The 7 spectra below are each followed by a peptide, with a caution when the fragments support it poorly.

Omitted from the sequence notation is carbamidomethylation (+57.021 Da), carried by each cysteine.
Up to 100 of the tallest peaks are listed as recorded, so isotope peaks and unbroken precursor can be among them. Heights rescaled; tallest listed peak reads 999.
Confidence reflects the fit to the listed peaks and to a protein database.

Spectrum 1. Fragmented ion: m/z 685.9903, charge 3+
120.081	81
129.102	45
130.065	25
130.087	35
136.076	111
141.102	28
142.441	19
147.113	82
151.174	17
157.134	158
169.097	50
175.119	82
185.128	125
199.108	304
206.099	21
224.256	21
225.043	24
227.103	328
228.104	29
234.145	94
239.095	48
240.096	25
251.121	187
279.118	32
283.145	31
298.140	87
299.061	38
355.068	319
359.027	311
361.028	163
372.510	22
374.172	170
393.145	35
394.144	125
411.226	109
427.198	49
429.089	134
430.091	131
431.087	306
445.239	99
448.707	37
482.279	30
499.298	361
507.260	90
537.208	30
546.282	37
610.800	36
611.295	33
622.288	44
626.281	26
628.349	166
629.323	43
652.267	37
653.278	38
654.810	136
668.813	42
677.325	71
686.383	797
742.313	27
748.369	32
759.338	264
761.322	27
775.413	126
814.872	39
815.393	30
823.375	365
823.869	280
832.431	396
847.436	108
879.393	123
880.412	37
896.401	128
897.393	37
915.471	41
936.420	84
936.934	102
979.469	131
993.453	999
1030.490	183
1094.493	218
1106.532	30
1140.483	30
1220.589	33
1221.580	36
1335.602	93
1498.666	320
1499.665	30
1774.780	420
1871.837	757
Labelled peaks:
120.08 imm. F
129.10 y1-H2O
130.09 y1-NH3
136.08 imm. Y
141.10 int AP-CO
147.11 y1
157.13 a2
169.10 int AP
185.13 b2
199.11 int PE-CO
227.10 int PE
228.10 int PE iso1
234.15 y2
298.14 int APE
374.17 int PEF
411.23 b4
448.71 y7 2+
507.26 y4
610.80 y10 2+
622.29 y5
742.31 y6-NH3
759.34 y6
814.87 y13-NH3 2+
823.38 y13 2+
879.39 y14-NH3 2+
896.40 y7
936.42 y15 2+
993.45 y8
1106.53 y9
1220.59 y10
1335.60 y11
1498.67 y12
1499.67 y12 iso1
1774.78 y14
1871.84 y15
Peptide: IAPEFYDNLPHHDSWSK (very strong)

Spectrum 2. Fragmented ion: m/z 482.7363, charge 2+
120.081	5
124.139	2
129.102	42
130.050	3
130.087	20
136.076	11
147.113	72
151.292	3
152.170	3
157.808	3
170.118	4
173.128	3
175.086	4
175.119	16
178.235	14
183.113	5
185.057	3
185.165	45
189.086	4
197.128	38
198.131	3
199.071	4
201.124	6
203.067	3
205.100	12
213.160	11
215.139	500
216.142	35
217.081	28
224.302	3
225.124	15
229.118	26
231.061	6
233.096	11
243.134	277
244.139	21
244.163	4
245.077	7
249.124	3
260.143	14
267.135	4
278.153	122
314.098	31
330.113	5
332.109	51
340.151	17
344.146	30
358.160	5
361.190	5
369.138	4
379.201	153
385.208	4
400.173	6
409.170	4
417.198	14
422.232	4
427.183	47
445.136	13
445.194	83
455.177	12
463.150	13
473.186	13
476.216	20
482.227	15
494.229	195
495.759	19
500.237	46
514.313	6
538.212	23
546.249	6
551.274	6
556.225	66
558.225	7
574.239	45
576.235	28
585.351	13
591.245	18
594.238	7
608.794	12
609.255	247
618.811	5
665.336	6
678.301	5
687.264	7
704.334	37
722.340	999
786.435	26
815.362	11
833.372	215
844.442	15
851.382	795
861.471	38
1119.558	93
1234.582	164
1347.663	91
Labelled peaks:
129.10 y1-H2O
130.09 y1-NH3
147.11 y1
189.09 int DT-CO
199.07 int DT-H2O
201.12 int LD-CO
203.07 int DD-CO
205.10 int TM-CO
215.14 a2
216.14 a2 iso1
217.08 int DT
225.12 b2-H2O
229.12 int LD
231.06 int DD
233.10 int TM
243.13 b2
244.14 b2 iso1
260.14 y2-H2O
278.15 y2
314.10 int DDT-H2O
332.11 int DDT
340.15 int ELD-H2O
344.15 int LDD
358.16 int ELD
361.19 y3-H2O
379.20 y3
445.19 int LDDT
463.15 int DDTM
473.19 int ELDD
476.22 y4-H2O
494.23 y4
591.25 y5-H2O
609.26 y5
704.33 y6-H2O
722.34 y6
833.37 y7-H2O
851.38 y7
Peptide: IELDDTMK (very strong)

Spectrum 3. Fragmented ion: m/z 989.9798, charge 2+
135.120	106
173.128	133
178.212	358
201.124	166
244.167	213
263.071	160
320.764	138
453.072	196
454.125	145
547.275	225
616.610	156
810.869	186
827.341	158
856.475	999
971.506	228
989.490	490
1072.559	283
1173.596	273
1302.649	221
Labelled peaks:
173.13 a2
201.12 b2
244.17 y2
263.07 int M[Oxidation]D
547.28 y5
856.48 y8
971.51 y9
1072.56 y10
1173.60 y11
1302.65 y12
Peptide: SLIM[Oxidation]DTETTDPVLSESPK (strong)

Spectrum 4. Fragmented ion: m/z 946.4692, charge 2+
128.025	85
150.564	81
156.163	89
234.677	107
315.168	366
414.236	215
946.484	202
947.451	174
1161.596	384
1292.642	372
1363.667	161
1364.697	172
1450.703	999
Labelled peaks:
1161.60 y10
1292.64 y11
1363.67 y12
1450.70 y13
Peptide: VGDGLSAMTEEQLESVVK (weak)

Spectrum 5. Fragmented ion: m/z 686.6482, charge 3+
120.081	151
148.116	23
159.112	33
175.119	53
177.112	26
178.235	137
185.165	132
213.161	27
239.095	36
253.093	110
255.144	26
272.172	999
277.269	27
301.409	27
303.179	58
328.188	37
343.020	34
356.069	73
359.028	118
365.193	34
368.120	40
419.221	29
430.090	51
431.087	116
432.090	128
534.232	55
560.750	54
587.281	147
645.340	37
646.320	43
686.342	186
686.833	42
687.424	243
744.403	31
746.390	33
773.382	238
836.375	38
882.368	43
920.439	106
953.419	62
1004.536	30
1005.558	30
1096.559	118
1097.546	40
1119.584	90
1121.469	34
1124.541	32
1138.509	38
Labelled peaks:
120.08 imm. F
175.12 y1
255.14 y2-NH3
272.17 y2
365.19 b3
534.23 b9 2+
560.75 b10-H2O 2+
587.28 y5
773.38 y7
836.38 b15 2+
882.37 b7
920.44 y8
953.42 b8
1121.47 b10-NH3
Peptide: QHVWESDANAFSVAEDPR (very strong)

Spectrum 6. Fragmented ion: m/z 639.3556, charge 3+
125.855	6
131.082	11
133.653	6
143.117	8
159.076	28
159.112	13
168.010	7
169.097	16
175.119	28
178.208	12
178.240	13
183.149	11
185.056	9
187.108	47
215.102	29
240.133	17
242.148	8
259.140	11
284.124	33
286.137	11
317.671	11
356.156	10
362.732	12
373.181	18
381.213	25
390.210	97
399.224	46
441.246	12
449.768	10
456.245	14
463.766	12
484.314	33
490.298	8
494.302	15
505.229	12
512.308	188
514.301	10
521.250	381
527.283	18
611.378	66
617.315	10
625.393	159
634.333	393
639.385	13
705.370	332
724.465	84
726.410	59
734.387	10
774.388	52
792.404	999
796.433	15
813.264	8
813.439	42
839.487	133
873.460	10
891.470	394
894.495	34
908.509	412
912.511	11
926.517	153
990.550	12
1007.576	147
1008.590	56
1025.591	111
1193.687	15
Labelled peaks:
131.08 int SA-CO
159.08 int SA
159.11 int SV-CO
169.10 int SV-H2O
175.12 y1
183.15 a2
187.11 int SV
215.10 int VD
259.14 y2-NH3
317.67 y5 2+
373.18 y3-NH3
381.21 b4-H2O
390.21 y3
399.22 b4
484.31 a5
494.30 b5-H2O
512.31 b5
521.25 y4
611.38 int PSTLIV
625.39 b6
634.33 y5
705.37 y6
724.47 b7
774.39 y7-H2O
792.40 y7
839.49 b8
873.46 y8-H2O
891.47 y8
908.51 b9-H2O
926.52 b9
990.55 y9
1007.58 b10-H2O
1025.59 b10
1193.69 b12-H2O
Peptide: IPSTLIVDSVVSALMNTR (very strong)

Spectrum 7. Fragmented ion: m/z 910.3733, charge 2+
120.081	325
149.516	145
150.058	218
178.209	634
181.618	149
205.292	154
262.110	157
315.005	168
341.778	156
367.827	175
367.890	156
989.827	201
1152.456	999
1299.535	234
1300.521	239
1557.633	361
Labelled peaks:
120.08 imm. F
150.06 y1
1152.46 b10
1299.54 b11
1557.63 b13
Peptide: KEVDDFDGMDFEEIM (strong)

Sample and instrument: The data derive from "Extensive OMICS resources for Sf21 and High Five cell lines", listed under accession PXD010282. Organisms in this study: Spodoptera frugiperda and Trichoplusia ni. Digested with trypsin. Peaks come from MaxQuant's processed lists, in which most multiply charged fragments are given as 1+.